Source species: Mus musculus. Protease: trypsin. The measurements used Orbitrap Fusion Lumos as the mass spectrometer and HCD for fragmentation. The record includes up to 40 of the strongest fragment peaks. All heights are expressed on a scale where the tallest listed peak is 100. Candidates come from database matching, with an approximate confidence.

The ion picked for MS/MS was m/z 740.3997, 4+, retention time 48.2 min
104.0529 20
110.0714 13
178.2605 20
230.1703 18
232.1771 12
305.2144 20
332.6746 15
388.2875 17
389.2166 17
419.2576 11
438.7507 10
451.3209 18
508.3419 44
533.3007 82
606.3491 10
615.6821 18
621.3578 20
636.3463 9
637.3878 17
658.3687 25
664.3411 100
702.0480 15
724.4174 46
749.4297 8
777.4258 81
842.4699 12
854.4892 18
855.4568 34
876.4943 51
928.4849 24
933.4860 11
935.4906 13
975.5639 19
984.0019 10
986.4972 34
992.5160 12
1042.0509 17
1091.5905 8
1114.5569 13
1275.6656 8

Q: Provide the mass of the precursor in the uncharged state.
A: Result 2957.570 Da; calc: (m/z − 1.00728) × 4.

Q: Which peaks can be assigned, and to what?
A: {"y1 +K(tmtpro)": 451.3209, "y2 +G": 508.3419, "y3 +E": 637.3878, "y4 +S": 724.4174, "y5 +M": 855.4568, "y6 +M": 986.4972, "y7 +Q": 1114.5569, "y9²⁺ +K(tmtpro)H": 842.4699, "y11²⁺ +GD": 928.4849, "y12²⁺ +Q": 992.5160, "y13²⁺ +V": 1042.0509, "y14²⁺ +V": 1091.5905, "b1 +(tmtpro)-N": 419.2576, "b2 +N": 533.3007, "b3 +M": 664.3411, "b4 +I": 777.4258, "b5 +V": 876.4943, "b6 +V": 975.5639, "b9 +QGD": 1275.6656, "b10²⁺ +K(tmtpro)": 854.4892, "b11³⁺ +H": 615.6821, "b12³⁺ +Q": 658.3687, "b13³⁺ +M": 702.0480, "y12-NH3²⁺": 984.0019, "a3": 636.3463, "a4": 749.4297, "immonium M": 104.0529, "immonium H": 110.0714, "tag ion": 305.2144}

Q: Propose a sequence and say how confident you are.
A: (tmtpro)-NNMIVVQGDK(tmtpro)HQMMSEGK(tmtpro) (very strong)

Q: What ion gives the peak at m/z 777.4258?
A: m/z 777.4258 = b4; the first 4 residues (NNMI), charge 1+.

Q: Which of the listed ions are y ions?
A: y1, y2, y3, y4, y5, y6, y7, y9, y11, y12, y13 and y14.

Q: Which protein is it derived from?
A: Titin (Ttn, A2ASS6), residues 14736 to 14753.

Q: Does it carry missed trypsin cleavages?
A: Number missed: 1, directly after K10.